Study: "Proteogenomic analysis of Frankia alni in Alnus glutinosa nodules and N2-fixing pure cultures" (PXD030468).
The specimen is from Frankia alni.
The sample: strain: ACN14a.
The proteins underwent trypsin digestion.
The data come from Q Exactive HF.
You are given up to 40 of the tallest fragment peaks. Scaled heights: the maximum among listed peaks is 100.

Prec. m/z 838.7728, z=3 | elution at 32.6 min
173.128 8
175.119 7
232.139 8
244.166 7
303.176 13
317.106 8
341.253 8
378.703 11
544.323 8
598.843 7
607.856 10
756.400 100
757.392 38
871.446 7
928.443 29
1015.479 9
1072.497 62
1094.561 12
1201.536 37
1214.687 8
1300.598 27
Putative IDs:
#1 KIVVTKDETTVVEGSGDPDQIAGR, highly likely
PTMs: none; Error: -0.3 ppm; Bonds covered: 11 of 23; Neutral mass: 2513.297 Da
Peak annotations:
173.128 8 none
175.119 7 y1
232.139 8 y2
244.166 7 none
303.176 13 y3
317.106 8 GSGD internal
341.253 8 b3
378.703 11 y7 2+
544.323 8 y5
598.843 7 b11-H2O 2+
607.856 10 b11 2+
756.400 100 y7
757.392 38 none
871.446 7 b17-NH3 2+
928.443 29 y9
1015.479 9 y10
1072.497 62 y11
1094.561 12 none
1201.536 37 y12
1214.687 8 b11
1300.598 27 y13